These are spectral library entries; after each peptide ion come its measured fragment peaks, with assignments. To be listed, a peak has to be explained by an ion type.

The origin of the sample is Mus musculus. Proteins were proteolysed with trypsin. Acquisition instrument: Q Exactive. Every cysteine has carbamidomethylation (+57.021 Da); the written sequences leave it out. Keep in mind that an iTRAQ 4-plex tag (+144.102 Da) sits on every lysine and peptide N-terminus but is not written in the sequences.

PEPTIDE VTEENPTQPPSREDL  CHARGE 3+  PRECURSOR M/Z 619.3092
101.071 68 Q immonium
145.108 200 intact tag
216.182 78 a1
244.177 146 b1
345.225 72 b2
407.208 125 y7²⁺
474.268 283 b3
575.315 80 a4
603.313 510 b4
682.315 189 int. PPSRED
689.359 86 a5
699.341 86 b5-H2O
700.327 362 b5-NH3
716.357 467 y6
717.355 851 b5
813.410 999 y7
924.445 163 y8-NH3
941.469 132 y8
ID confidence: secure

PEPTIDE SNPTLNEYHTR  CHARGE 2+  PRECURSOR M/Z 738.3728
110.071 336 H immonium
145.109 389 intact tag
175.119 808 y1
204.146 318 a1
232.141 518 b1
239.114 120 int. HT
276.166 177 y2
301.129 160 int. YH
318.190 172 a2
346.184 367 b2
396.199 235 y3-NH3
413.225 187 y3
526.274 158 b4-H2O
544.284 128 b4
555.277 126 int. PTLNE
576.289 450 y4
705.330 142 y5
802.348 129 y6-NH3
819.374 320 y6
932.459 298 y7
1033.506 220 y8
1113.536 175 y9-NH3
1130.558 999 y9
1244.601 243 y10
ID confidence: secure

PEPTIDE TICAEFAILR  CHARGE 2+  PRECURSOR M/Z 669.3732
120.081 408 F immonium
145.108 482 intact tag
158.093 140 y1-NH3
175.119 999 y1
218.162 509 a1
246.157 636 b1
271.176 214 y2-NH3
288.203 327 y2
359.240 184 b2
361.118 167 int. CAE
472.326 121 y4
491.278 141 a3
519.272 131 b3
619.392 421 y5
719.352 393 b5
748.436 245 y6
819.472 467 y7
866.422 300 b6
937.458 268 b7
979.503 992 y8
1092.587 825 y9
ID confidence: secure

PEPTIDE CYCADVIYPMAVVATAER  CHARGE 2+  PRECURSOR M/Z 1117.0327
136.076 82 Y immonium
145.109 109 intact tag
175.119 223 y1
201.106 74 int. PM-CO
229.101 64 int. PM
277.144 221 a1
286.139 60 int. ADV
300.137 254 int. PMA
305.140 340 b1
399.205 100 int. PMAV
468.205 165 b2
600.239 169 a3
628.233 133 b3
699.268 114 b4
814.298 999 b5
913.366 175 b6
1044.547 285 y10
1207.613 105 y11
1320.694 103 y12
ID confidence: secure

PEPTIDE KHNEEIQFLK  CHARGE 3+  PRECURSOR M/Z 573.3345
110.071 117 H immonium
120.081 94 F immonium
145.108 179 intact tag
277.686 50 b2²⁺
291.215 704 y1
334.708 290 b3²⁺
399.229 604 b4²⁺
404.299 458 y2
455.237 60 b5-NH3²⁺
463.750 999 b5²⁺
520.292 158 b6²⁺
551.368 419 y3
554.366 46 b2
584.323 109 b7²⁺
661.415 102 y4-H2O
662.400 322 y4-NH3
668.408 53 b3
679.425 165 y4
792.510 96 y5
797.451 77 b4
926.495 178 b5
1039.578 51 b6
ID confidence: secure